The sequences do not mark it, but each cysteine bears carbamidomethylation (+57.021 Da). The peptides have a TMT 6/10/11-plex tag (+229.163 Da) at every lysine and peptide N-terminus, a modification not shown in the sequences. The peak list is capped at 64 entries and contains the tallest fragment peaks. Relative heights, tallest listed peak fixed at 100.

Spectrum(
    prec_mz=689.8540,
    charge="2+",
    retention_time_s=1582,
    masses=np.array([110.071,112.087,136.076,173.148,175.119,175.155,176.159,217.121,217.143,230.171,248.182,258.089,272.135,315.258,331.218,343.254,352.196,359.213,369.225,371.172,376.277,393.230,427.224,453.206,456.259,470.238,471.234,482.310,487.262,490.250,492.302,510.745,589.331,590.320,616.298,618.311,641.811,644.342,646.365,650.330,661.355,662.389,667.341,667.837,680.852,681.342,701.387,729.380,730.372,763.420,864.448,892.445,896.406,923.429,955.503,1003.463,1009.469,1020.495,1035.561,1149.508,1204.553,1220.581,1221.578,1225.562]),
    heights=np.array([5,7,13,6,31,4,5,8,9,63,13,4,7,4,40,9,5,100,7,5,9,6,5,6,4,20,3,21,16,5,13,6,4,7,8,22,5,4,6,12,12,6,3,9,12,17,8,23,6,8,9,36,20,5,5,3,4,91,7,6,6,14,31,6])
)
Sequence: EPCLYPTNR (prob. 0.99)
Calculated monoisotopic mass: 1377.6914 Da
Precursor mass error: +1.5 ppm
Explained intensity: 61%
Cleavages seen: 5 of 8
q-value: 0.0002
Protein's organism: Rattus norvegicus
Order not shown by the fragments: P2-C3, P6-N8
Explained peaks: 175.12 is y1 | 487.26 is y4 | 650.33 is y5 | 1020.50 is y8 | 510.75 is y8++ | 359.21 is b1 | 616.30 is b3 | 729.38 is b4 | 892.45 is b5 | 272.14 is y2-NH3 | 470.24 is y4-NH3 | 1003.46 is y8-NH3 | 331.22 is a1 | 701.39 is a4 | 864.45 is a5 | 680.85 is prec-H2O++ | 681.34 is prec-NH3++ | 258.09 is int PC | 371.17 is int PCL | 112.09 is imm(R-NH3) | 136.08 is imm(Y) | 230.17 is intact tag

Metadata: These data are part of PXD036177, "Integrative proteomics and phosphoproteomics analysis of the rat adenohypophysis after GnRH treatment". The sample was prepared from Rattus norvegicus. Adenohypophysis lysed in 8 M urea, reduced, alkylated, trypsin digested, TMT labelled, high-pH reverse-phase fractionated, IMAC phosphopeptide enrichment; EASY-nLC 1200 nanoLC coupled to Q Exactive HF-X, DDA, MaxQuant. Recorded for this sample: material: adenohypophysis; multiplexed conditions: negative control and GnRH (gonadorelin) treated. Proteolytic enzyme: trypsin. Precursors were fragmented using HCD.